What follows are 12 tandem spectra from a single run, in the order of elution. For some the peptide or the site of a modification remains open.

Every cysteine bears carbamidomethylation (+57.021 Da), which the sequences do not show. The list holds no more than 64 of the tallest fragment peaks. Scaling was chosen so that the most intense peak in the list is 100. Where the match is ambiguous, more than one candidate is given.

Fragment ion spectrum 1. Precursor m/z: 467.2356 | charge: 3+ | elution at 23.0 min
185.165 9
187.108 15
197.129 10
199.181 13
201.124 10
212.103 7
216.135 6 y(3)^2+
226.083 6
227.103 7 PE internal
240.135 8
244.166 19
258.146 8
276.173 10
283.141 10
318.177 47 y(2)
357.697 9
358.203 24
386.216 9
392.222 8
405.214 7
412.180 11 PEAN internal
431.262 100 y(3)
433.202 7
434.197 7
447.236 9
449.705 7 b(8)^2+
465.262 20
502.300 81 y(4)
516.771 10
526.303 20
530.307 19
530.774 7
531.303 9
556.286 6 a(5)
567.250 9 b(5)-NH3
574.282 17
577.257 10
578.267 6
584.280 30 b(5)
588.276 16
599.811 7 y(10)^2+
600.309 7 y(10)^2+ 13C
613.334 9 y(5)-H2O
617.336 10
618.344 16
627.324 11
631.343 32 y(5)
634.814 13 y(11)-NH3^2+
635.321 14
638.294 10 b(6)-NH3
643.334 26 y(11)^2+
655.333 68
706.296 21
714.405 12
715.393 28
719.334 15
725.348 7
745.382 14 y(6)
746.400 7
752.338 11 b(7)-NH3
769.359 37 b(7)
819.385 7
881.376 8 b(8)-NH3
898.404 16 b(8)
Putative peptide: NSRPEANEALE[Methyl]R
Confidence in the match: high, 85%
Runners-up: something unlisted (very low, 15%)

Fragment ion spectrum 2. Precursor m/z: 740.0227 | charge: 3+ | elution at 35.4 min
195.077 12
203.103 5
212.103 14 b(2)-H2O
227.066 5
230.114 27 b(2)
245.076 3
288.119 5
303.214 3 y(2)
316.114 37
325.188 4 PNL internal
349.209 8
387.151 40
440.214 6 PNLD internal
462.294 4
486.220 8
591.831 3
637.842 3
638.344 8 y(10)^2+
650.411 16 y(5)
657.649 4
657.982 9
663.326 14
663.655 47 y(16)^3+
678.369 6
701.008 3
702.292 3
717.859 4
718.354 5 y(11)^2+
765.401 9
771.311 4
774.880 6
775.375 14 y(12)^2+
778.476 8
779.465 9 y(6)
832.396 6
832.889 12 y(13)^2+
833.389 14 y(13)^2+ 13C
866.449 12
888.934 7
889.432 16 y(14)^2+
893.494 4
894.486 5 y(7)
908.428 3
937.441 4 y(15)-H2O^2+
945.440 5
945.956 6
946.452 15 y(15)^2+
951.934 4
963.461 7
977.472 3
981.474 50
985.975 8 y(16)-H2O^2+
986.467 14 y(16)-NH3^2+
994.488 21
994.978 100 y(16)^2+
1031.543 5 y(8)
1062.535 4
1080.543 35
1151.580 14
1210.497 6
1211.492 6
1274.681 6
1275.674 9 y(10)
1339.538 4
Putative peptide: TQPNLDNCPFHDQ[Deamidated]PHLKR
Confidence in the match: moderate, 70%
Runners-up: TQPNLDN[Deamidated]CPFHDQPHLKR (very low, 20%); something unlisted (very low, 10%)
The fragments leave the site open.

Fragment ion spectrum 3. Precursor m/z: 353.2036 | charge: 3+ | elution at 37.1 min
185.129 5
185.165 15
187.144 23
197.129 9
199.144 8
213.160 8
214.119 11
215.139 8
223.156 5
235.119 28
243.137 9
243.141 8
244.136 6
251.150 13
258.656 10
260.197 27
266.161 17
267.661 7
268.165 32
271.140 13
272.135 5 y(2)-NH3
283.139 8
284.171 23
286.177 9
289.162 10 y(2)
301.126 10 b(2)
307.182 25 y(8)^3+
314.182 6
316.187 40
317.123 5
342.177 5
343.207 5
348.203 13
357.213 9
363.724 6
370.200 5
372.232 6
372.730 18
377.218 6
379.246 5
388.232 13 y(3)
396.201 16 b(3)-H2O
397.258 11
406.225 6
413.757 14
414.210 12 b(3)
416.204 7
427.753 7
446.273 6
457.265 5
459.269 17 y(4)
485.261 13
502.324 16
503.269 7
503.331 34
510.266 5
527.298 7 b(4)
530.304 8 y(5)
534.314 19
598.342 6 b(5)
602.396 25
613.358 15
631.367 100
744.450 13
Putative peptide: HYLLAAVNR picked at isotope +1
Confidence in the match: high, 90%
Runners-up: nothing close

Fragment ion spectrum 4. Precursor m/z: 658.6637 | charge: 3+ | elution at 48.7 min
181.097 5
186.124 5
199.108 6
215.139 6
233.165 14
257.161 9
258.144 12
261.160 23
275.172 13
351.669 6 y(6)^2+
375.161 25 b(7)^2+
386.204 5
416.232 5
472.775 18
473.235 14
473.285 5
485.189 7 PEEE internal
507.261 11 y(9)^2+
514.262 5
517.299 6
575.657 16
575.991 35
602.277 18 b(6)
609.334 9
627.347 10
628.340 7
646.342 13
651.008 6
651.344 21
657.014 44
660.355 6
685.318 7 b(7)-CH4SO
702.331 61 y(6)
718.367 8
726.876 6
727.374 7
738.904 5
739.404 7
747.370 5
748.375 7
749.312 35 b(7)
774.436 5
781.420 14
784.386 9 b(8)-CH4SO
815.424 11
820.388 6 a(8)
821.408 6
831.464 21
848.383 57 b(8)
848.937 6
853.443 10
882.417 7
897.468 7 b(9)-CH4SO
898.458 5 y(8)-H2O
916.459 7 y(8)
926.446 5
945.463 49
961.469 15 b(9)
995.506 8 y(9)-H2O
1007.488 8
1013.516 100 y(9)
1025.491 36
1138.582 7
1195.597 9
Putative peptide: KDGDSVM[Oxidation]VLPTIPEEEAK
Confidence in the match: high, 90%
Runners-up: nothing close

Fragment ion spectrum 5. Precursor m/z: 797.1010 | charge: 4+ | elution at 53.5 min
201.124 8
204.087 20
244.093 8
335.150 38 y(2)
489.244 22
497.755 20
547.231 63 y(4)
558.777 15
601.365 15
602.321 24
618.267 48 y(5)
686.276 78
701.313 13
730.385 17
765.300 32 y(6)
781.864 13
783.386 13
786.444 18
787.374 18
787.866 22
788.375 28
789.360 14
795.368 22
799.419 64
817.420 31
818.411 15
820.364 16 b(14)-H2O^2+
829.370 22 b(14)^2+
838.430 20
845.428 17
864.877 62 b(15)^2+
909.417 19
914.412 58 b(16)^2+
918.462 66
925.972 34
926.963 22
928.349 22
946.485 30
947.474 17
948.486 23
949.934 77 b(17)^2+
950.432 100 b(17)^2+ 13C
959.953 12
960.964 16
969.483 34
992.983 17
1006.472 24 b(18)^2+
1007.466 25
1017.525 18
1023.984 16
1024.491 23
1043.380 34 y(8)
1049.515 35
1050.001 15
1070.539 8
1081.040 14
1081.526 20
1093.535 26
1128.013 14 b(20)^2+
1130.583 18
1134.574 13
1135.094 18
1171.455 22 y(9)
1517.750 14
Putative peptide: KLCADQECSHPISMAVALQDYM[Oxidation]APDCR picked at isotope +3
Confidence in the match: high, 90%
Runners-up: nothing close

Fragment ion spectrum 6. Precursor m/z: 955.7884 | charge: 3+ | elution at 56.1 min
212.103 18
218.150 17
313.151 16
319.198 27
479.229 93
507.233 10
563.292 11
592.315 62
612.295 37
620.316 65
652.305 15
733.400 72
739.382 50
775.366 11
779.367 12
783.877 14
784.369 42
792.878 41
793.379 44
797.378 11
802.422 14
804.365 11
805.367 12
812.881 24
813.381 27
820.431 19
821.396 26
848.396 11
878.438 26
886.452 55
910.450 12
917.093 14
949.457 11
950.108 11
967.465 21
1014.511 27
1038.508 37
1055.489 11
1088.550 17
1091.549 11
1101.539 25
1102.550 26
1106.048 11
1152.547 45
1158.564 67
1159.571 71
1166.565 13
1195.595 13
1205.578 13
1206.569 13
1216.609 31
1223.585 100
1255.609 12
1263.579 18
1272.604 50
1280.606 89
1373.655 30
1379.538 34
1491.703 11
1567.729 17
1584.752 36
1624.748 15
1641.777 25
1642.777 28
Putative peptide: unknown

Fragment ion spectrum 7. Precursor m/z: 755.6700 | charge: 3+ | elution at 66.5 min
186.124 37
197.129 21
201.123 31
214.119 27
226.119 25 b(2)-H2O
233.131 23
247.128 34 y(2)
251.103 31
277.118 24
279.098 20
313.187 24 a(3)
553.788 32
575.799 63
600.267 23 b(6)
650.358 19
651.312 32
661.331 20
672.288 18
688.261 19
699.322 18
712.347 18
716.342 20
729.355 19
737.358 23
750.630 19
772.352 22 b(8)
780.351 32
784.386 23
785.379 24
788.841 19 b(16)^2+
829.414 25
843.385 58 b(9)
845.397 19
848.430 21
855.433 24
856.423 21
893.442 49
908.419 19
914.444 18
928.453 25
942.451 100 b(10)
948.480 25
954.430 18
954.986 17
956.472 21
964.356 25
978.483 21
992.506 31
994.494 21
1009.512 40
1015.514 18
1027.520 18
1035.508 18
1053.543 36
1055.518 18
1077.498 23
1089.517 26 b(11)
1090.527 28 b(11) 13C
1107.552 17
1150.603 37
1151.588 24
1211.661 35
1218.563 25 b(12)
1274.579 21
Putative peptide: DKPSGDTAAVFEEGGDVDDLLD
Confidence in the match: high, 90%
Runners-up: nothing close

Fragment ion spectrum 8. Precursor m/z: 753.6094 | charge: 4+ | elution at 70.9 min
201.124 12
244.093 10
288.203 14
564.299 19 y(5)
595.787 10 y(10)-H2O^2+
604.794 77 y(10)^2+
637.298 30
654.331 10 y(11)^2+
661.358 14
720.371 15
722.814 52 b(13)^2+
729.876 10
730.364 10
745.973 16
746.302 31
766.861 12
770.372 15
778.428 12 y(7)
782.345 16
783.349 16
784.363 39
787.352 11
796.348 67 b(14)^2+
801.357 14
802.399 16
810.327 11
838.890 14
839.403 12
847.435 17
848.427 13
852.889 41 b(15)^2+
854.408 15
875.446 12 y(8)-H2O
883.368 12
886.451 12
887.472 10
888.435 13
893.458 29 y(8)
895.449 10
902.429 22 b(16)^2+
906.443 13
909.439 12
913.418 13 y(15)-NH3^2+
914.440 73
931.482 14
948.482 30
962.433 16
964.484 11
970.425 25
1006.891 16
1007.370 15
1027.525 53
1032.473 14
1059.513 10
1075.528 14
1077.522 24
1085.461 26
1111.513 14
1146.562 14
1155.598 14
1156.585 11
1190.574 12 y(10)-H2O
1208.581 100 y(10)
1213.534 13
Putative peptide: AEGDGKM[Oxidation]HITLCDFIVPW[Dioxidation]DTLSTTQK
Confidence in the match: low, 40%
Runners-up: something unlisted (low, 60%)

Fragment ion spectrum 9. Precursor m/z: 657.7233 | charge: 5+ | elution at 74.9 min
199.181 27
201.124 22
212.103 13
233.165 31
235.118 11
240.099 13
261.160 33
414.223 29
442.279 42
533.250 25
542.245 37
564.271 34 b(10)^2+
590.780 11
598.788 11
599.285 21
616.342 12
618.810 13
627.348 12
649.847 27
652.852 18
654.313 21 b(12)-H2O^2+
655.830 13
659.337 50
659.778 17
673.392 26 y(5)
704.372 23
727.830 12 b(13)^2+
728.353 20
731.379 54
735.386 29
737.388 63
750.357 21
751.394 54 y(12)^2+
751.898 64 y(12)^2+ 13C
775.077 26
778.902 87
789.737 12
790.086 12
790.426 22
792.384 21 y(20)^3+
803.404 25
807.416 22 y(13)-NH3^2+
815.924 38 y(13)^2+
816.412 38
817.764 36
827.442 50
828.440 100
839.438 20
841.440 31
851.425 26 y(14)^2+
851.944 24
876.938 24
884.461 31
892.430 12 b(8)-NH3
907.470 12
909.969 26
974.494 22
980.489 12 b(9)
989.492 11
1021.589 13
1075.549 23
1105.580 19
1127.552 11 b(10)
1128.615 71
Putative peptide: GNKPDFHLAM[Oxidation]PTEQAEGFYNSFLEQLRK picked at isotope +1
Confidence in the match: moderate, 75%
Runners-up: something unlisted (very low, 25%)

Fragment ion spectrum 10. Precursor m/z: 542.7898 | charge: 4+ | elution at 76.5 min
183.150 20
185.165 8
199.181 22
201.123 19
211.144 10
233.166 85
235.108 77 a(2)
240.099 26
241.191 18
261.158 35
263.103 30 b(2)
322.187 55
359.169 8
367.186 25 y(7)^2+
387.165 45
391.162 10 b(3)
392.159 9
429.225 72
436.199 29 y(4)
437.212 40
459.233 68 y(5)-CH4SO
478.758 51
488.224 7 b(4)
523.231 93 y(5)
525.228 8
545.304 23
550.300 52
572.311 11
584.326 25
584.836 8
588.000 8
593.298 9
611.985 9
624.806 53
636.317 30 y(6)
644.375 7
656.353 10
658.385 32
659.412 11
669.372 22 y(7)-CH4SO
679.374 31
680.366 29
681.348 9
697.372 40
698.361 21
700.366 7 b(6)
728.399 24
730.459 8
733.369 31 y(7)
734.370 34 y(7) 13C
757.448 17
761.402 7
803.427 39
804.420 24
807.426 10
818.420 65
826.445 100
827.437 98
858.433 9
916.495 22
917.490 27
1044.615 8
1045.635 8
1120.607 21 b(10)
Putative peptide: DFQPVLHLVALNSPLSGGM[Oxidation]R picked at isotope +1
Confidence in the match: high, 90%
Runners-up: nothing close

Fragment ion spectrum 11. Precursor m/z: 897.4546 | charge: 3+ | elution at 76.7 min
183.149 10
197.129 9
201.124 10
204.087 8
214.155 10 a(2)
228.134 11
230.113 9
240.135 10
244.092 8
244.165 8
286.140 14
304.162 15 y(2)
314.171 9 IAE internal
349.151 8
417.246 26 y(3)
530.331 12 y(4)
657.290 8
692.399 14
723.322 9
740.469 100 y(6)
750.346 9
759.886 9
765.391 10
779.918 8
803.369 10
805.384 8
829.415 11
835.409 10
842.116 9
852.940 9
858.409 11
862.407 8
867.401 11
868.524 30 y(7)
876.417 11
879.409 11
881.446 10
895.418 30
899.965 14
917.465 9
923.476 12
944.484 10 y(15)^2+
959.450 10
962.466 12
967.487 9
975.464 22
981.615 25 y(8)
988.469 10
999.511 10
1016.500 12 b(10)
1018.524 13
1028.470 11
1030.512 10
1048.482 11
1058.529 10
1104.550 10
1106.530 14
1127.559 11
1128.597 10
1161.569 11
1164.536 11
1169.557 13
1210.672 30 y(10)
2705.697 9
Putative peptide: QIAEGTSISEM[Oxidation]WQNDLQPLLIER picked at isotope +3
Confidence in the match: low, 60%
Runners-up: QIAEGTSISEMW[Oxidation]QNDLQPLLIER picked at isotope +3 (very low, 20%); Q[Deamidated]IAEGTSISEM[Oxidation]WQNDLQPLLIER picked at isotope +2 (very low, 10%)

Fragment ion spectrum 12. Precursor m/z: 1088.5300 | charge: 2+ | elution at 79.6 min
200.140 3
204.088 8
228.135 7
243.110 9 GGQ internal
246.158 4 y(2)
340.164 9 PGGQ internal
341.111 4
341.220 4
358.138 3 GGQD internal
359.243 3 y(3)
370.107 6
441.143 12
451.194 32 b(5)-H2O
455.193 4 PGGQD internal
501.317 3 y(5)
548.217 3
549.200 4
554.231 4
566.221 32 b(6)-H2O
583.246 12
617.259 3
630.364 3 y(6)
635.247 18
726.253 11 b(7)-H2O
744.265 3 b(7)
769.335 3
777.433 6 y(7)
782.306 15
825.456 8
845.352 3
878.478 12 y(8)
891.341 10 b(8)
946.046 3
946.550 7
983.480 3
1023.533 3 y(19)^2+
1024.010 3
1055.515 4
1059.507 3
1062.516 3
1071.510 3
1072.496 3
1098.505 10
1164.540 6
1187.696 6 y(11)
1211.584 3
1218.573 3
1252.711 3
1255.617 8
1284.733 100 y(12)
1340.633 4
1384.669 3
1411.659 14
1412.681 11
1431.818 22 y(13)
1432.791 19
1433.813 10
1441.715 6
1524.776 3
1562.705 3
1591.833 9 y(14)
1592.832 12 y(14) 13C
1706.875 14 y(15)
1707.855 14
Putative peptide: EPGGQDCFPVPLTFEAALAR picked at isotope +1
Confidence in the match: very high, 99%
Runners-up: nothing close

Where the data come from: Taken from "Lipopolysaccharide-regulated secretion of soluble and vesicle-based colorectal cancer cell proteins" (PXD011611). The sample comes from Homo sapiens. Sample details: health: colorectal cancer. Digestion protease: trypsin. Spectra from Q Exactive, fragmentation method HCD.